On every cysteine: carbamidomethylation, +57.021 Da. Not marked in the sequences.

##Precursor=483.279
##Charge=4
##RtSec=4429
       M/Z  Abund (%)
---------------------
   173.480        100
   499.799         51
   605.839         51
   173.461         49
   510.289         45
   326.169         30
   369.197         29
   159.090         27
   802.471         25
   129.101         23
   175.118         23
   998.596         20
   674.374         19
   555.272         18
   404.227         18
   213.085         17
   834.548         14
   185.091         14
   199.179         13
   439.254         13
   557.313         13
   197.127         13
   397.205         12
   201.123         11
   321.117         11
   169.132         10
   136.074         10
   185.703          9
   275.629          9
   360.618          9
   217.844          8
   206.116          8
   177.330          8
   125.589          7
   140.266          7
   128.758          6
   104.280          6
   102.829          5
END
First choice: APLDIPIPDPVKEELKR (99%)
Modified residues: none
Molecular formula: C88H148N22O26
Matched intensity: 42%
Backbone bonds with an ion: 8 of 16
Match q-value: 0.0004
Neutral mass: 1929.087 Da
Fragment ions: y1 at 175.12; int. PLD at 326.17; b4 at 397.21; y10^3+ at 404.23; int. PLDI at 439.25; y8^2+ at 499.80; b5 at 510.29; y9^2+ at 557.31; y10^2+ at 605.84; y5 at 674.37; y6 at 802.47; y8 at 998.60

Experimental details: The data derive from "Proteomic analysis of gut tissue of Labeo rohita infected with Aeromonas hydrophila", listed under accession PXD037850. The sample under study is from Labeo rohita. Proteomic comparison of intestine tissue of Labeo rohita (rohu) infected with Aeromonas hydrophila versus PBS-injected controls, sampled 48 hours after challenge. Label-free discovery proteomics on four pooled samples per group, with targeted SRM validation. Digestion protease: trypsin. Data were collected with HCD fragmentation on Orbitrap Fusion.